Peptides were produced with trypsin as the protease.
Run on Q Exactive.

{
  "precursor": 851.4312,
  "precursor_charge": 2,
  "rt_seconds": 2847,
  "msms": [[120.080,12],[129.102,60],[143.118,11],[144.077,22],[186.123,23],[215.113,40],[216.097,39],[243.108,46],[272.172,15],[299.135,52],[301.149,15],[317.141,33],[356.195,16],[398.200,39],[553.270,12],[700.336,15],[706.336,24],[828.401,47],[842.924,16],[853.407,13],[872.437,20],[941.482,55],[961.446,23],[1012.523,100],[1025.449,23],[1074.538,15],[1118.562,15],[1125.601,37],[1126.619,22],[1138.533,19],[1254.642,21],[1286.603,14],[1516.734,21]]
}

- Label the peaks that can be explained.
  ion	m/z
y4	553.270
y5 +F	700.336
y6 +Q	828.401
y7 +L	941.482
y8 +A	1012.523
y9 +I	1125.601
y10 +E	1254.642
y12 +DF	1516.734
b2 +GK	186.123
b3 +D	301.149
parent-NH3 2+	842.924
int TN	216.097
imm. F	120.080

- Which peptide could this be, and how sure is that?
  GKDFEIALQFTNYR
Estimated confidence: 0.99